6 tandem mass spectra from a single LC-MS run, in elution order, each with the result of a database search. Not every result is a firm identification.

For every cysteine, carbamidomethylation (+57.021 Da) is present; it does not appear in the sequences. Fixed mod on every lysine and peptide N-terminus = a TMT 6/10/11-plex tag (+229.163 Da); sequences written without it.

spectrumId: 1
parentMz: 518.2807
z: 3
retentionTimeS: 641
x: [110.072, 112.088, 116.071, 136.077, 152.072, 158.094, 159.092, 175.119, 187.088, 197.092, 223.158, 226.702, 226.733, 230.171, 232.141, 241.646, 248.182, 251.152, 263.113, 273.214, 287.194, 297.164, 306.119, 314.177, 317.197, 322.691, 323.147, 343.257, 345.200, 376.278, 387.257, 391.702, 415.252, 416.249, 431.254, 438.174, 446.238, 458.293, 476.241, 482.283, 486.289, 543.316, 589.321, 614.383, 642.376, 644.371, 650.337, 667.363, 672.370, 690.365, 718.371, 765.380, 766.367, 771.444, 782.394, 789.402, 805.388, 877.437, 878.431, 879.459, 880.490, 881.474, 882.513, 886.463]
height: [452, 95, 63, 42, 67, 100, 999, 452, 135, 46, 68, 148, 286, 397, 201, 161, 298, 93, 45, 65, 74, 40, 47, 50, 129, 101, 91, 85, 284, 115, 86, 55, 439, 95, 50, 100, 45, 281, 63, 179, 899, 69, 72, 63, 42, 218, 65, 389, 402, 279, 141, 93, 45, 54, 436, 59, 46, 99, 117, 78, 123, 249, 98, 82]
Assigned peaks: imm(H) at 110.072 | imm(R-NH3) at 112.088 | y1-NH3+ at 158.094 | imm(W) at 159.092 | y1+ at 175.119 | internal HI-CO at 223.158 | tag ion at 230.171 | y2+ at 232.141 | y4++ at 241.646 | internal HI at 251.152 | b1+ at 287.194 | y5-NH3++ at 297.164 | internal GQH at 323.147 | a2+ at 387.257 | y7++ at 391.702 | b2+ at 415.252 | b2+ isotope at 416.249 | internal N(+0.98)GQH at 438.174 | a3+ at 458.293 | y4+ at 482.283 | b3+ at 486.289 | a4+ at 644.371 | y6-NH3+ at 650.337 | y6+ at 667.363 | b4+ at 672.370 | b5+ at 771.444 | y7+ at 782.394 | y8+ at 881.474 | b6+ at 886.463
Likeliest peptide: GQAWVN(+0.98)GQHIGR
ID confidence: high
Cleavages seen: 9 of 11

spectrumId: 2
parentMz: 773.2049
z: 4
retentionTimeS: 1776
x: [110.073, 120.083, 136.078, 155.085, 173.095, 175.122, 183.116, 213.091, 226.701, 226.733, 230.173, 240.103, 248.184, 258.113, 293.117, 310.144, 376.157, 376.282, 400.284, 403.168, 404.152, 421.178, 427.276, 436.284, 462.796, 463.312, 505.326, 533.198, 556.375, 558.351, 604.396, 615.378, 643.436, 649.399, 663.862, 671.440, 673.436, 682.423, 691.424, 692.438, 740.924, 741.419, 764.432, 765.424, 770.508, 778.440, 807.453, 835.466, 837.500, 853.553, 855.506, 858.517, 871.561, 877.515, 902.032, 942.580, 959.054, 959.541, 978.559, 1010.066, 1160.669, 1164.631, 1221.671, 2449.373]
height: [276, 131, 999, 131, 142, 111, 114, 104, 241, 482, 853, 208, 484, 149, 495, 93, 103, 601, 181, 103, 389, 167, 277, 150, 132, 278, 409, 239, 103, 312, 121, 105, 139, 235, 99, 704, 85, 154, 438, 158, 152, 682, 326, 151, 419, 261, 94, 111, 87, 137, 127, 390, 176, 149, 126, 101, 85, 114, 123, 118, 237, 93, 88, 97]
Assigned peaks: tag ion at 230.173 | y1+ at 376.282 | b2+ at 400.284 | y2+ at 505.326 | internal PTK at 556.375 | b4+ at 558.351 | y3+ at 604.396 | a5+ at 643.436 | b5+ at 671.440 | y4+ at 691.424 | y4+ isotope at 692.438 | b6+ at 770.508 | b7-H2O+ at 853.553 | y12++ at 858.517 | b7+ at 871.561 | y13++ at 902.032 | y14++ at 959.054 | y7-NH3+ at 959.541 | y9+ at 1160.669
Likeliest peptide: GITGLVTAETNSPTKPSDAVSVEK at M+1
ID confidence: high
Also possible: GITGLVTAETN(+0.98)SPTKPSDAVSVEK (very low)
Cleavages seen: 13 of 23

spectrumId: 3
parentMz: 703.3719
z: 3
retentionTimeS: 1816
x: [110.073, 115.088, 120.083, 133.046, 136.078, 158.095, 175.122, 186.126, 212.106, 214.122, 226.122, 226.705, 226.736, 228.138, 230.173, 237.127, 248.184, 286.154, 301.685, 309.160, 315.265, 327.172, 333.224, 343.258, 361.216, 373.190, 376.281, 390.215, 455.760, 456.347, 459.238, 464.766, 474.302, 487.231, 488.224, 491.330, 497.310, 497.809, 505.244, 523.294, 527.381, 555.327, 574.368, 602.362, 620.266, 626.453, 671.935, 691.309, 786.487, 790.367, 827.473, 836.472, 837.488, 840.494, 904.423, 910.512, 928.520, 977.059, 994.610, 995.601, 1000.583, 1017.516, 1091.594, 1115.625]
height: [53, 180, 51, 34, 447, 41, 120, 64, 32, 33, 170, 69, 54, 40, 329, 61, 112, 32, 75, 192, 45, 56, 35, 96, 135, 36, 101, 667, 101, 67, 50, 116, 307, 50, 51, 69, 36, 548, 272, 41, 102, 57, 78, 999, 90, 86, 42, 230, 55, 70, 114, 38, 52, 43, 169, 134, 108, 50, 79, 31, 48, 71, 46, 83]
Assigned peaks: imm(Y) at 136.078 | y1-NH3+ at 158.095 | y1+ at 175.122 | internal NV-CO at 186.126 | internal NV at 214.122 | internal QP at 226.122 | internal LN at 228.138 | tag ion at 230.173 | y3-NH3+ at 286.154 | internal PQT-H2O at 309.160 | internal PQT at 327.172 | a1+ at 333.224 | b1+ at 361.216 | y4-NH3+ at 373.190 | y4+ at 390.215 | b2+ at 474.302 | y5-H2O+ at 487.231 | y5+ at 505.244 | a3+ at 574.368 | b3+ at 602.362 | y6+ at 620.266 | y7+ at 691.309 | b5+ at 827.473 | y9+ at 904.423 | b6-H2O+ at 910.512 | b6+ at 928.520 | y10+ at 1017.516 | b7+ at 1091.594
Likeliest peptide: MIQPQTYLNVADN(+0.98)SGAR
ID confidence: very high
Cleavages seen: 12 of 16
From protein: Large ribosomal subunit protein uL14c (rpl14, P56792)

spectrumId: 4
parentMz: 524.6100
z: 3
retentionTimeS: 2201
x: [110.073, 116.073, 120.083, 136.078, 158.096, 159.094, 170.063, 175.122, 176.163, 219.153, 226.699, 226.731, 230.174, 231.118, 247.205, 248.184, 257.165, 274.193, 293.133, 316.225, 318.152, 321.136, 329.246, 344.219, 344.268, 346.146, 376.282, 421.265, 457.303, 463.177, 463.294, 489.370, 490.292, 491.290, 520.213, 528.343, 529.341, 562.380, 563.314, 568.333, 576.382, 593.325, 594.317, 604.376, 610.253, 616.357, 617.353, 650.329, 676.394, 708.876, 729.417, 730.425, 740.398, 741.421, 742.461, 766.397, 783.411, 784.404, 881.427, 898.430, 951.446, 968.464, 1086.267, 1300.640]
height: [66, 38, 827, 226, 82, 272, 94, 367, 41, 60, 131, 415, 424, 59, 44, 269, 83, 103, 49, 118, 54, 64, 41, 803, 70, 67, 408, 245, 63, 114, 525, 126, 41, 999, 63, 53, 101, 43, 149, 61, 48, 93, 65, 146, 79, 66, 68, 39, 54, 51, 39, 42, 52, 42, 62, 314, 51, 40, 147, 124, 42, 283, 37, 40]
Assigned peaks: imm(F) at 120.083 | y1-NH3+ at 158.096 | y1+ at 175.122 | tag ion at 230.174 | internal T(-18.01)F at 231.118 | y2-NH3+ at 257.165 | y2+ at 274.193 | a1+ at 316.225 | b1+ at 344.219 | internal DT(-18.01)F at 346.146 | y3+ at 421.265 | a2+ at 463.294 | b2+ at 491.290 | y4+ at 568.333 | a3+ at 576.382 | b3+ at 604.376 | y6+ at 766.397 | y7+ at 881.427 | y8-NH3+ at 951.446 | y8+ at 968.464
Likeliest peptide: NFISDDT(-18.01)FFVR
ID confidence: low
Also possible: NFISD(-18.01)DTFFVR (very low); NFISDD(-18.01)TFFVR (very low)
From protein: Acetyl-coenzyme A carboxylase carboxyl transferase subunit beta, chloroplastic (accD, P56765)

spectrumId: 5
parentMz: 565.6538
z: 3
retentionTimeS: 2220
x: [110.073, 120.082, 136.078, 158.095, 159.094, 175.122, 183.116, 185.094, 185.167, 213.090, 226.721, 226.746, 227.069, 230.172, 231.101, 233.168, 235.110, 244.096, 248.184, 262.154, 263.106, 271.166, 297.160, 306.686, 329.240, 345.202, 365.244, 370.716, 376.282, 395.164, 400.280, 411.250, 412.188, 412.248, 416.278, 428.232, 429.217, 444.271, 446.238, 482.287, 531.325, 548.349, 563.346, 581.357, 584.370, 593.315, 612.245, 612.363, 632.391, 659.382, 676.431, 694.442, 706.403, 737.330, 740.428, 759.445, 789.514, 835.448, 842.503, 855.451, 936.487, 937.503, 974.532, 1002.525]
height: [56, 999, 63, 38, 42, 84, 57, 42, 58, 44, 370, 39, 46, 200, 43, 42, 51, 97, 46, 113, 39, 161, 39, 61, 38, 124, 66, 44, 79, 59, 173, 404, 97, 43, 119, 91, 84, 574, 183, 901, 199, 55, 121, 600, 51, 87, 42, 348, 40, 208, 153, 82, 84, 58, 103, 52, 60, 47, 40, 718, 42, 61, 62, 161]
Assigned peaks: imm(F) at 120.082 | y1-NH3+ at 158.095 | y1+ at 175.122 | tag ion at 230.172 | y2+ at 262.154 | y5++ at 297.160 | b1+ at 329.240 | b2+ at 400.280 | y4-H2O+ at 428.232 | y4-NH3+ at 429.217 | y4+ at 446.238 | b3+ at 531.325 | y5+ at 593.315 | b4+ at 659.382 | y6+ at 706.403 | b5-H2O+ at 740.428 | y7+ at 835.448 | y8+ at 936.487 | y8+ isotope at 937.503
Likeliest peptide: VAMQVTELFPSSR at M+1
ID confidence: very high
Cleavages seen: 11 of 12

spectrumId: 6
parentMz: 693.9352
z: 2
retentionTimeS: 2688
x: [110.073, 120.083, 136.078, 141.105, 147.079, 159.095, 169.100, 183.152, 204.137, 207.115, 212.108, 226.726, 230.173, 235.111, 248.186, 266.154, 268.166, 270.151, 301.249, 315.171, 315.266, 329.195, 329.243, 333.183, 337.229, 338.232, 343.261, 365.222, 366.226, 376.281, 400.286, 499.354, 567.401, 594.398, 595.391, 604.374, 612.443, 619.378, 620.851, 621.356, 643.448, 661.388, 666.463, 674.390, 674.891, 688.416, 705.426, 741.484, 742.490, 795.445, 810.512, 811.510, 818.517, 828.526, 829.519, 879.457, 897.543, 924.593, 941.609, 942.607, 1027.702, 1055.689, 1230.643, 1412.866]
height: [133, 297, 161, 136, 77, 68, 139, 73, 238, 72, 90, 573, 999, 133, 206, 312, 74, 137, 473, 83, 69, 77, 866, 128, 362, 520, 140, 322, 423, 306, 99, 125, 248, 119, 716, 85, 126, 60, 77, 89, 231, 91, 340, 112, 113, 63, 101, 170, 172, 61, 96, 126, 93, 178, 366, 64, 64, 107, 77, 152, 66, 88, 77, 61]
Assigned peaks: tag ion at 230.173 | y3-H2O+ at 315.171 | a1+ at 315.266 | y3+ at 333.183 | b1+ at 343.261 | b2+ at 400.286 | b3+ at 499.354 | b4+ at 612.443 | b5+ at 741.484 | b6-H2O+ at 810.512 | b6+ at 828.526 | b7+ at 941.609
Likeliest peptide: IGVIESLLNTV
ID confidence: high
Cleavages seen: 8 of 10

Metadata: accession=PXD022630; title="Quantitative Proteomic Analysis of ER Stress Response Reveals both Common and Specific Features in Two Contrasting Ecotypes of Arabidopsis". The sample material stems from Arabidopsis thaliana. The sample: material: whole seedlings. Digestion: trypsin. Spectra from Q Exactive, fragmentation method HCD.